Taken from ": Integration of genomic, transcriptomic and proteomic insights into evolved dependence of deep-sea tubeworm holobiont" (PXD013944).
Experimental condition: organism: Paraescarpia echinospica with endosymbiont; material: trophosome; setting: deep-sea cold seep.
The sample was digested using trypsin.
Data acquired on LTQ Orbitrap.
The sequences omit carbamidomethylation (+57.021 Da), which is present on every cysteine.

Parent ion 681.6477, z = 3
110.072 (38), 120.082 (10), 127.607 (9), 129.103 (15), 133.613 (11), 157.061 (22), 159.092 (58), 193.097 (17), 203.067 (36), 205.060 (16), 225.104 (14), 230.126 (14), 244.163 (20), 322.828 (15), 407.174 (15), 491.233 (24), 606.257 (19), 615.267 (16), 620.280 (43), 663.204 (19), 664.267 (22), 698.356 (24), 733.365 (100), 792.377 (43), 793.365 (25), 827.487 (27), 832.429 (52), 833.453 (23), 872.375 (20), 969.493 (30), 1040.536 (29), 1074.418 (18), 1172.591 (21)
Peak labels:
491.233 → y4
620.280 → y5
733.365 → y6
832.429 → y7
969.493 → y8
1040.536 → y9
792.377 → y14^2+
203.067 → b2
1074.418 → b10
606.257 → b11^2+
110.072 → H immonium
159.092 → W immonium
Peptide matches:
* SDAWSTHSMAHVLEMQGR (strong, 90%)
Monoisotopic mass: 2041.9098 Da
Precursor mass error: +5.6 ppm
Explained intensity: 57%
Backbone bonds with an ion: 8 of 17
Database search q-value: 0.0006
Neutral mass: 2041.921 Da
Residues whose order the peaks leave open: S1-D2, A3-W4, S5-M9, M15-R18